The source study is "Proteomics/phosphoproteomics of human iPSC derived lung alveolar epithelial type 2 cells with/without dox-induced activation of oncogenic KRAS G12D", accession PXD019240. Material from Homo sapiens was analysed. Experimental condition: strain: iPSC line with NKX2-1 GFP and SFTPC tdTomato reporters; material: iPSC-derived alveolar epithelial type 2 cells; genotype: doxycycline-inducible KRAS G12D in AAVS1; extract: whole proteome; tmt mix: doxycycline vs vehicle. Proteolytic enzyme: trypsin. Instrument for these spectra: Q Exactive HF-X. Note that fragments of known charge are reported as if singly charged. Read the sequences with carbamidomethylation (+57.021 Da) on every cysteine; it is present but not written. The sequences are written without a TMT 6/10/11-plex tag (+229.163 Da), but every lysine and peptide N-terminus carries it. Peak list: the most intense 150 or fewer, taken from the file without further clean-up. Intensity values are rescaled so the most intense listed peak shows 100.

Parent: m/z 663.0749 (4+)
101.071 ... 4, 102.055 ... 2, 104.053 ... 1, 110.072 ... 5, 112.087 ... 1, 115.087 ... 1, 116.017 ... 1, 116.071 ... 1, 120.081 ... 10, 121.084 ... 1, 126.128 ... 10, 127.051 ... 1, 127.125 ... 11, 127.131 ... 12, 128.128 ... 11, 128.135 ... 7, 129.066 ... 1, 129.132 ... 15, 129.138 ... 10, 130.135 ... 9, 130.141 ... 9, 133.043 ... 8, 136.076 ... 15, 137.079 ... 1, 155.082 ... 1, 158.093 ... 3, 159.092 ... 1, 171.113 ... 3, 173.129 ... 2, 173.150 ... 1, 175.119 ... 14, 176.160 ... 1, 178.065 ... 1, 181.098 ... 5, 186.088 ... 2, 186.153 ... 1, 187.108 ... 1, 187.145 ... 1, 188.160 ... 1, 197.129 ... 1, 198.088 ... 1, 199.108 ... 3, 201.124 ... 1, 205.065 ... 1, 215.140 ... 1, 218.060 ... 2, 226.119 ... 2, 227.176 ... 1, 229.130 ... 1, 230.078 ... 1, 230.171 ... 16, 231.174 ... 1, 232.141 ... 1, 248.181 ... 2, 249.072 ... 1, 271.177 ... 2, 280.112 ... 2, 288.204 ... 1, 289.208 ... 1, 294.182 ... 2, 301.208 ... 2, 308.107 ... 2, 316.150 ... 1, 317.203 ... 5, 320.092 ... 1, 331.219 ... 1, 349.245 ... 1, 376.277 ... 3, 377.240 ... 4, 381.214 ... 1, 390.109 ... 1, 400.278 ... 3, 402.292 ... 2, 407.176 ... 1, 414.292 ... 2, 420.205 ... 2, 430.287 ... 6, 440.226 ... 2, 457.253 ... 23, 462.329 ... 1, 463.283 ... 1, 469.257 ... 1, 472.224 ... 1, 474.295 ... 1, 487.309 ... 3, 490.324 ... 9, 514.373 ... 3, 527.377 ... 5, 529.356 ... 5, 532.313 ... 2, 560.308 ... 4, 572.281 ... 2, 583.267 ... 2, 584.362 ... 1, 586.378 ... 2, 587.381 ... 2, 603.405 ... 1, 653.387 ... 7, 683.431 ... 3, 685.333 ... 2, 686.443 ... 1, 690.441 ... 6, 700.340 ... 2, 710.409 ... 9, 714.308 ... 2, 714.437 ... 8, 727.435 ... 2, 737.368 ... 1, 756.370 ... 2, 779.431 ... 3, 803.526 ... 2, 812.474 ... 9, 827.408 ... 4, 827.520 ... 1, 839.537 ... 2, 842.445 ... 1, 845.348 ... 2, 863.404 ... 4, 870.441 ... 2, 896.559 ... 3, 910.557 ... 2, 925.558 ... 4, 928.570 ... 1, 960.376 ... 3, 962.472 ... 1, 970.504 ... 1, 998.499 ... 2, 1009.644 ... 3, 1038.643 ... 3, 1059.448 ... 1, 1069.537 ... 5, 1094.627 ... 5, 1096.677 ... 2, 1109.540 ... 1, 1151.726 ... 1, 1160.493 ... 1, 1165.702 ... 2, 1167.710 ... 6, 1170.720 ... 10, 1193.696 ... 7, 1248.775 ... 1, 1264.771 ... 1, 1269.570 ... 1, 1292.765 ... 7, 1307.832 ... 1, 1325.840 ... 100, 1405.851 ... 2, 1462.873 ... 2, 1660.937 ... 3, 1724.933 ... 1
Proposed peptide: FLYGCQAPTICFVYQDPQGR
Confidence: 0.99
Modifications: only the fixed ones
Chemical formula: C117[13C]4H178N29[15N]O33S2
Intensity explained: 42%
Protein's organism: Homo sapiens
Residues the ladder does not order: P8-I10, P17-Q18
Identified fragments:
ion	m/z
imm Q	101.07
imm R-NH3	112.09
imm F	120.08
imm F iso1	121.08
tag reporter	126.13
tag reporter	127.13
tag reporter	127.13
tag reporter	128.13
tag reporter	128.14
tag reporter	129.13
tag reporter	129.14
tag reporter	130.14
tag reporter	130.14
imm C(cam)	133.04
imm Y	136.08
imm Y iso1	137.08
y1-NH3	158.09
y1	175.12
y4++	229.13
whole tag	230.17
whole tag iso1	231.17
y2	232.14
a1	349.25
b1	377.24
internal CFV	407.18
y4-NH3	440.23
y4	457.25
a2	462.33
internal PTIC	472.22
b2	490.32
y5	572.28
b3	653.39
y6	700.34
b4	710.41
a5	842.45
y7	863.40
b5	870.44
y8	962.47
a6	970.50
b6	998.50
b7	1069.54
y9	1109.54
y10	1269.57